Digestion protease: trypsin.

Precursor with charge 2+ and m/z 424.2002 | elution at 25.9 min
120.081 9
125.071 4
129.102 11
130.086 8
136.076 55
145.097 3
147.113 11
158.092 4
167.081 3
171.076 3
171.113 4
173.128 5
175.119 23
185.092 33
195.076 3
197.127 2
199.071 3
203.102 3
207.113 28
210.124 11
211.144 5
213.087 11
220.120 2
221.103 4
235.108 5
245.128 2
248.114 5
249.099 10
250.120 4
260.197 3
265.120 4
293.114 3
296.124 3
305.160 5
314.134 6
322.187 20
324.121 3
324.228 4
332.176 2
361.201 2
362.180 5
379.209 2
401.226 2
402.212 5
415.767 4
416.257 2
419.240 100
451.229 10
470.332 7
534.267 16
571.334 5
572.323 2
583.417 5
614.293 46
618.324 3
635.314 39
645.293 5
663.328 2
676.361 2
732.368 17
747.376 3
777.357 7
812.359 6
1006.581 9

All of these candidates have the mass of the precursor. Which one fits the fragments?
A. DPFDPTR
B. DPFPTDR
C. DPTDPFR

Selected: C, DPTDPFR. The matched b and y ions number 4 for A, 4 for B and 8 for C.

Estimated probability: 0.99
Peaks accounted for: 120.081 -> immonium F, 158.092 -> y1-NH3, 175.119 -> y1, 185.092 -> a2, 195.076 -> b2-H2O, 213.087 -> b2, 245.128 -> internal PF, 296.124 -> b3-H2O, 305.160 -> y2-NH3, 314.134 -> b3, 322.187 -> y2, 401.226 -> y3-H2O, 402.212 -> y3-NH3, 419.240 -> y3, 534.267 -> y4, 635.314 -> y5, 732.368 -> y6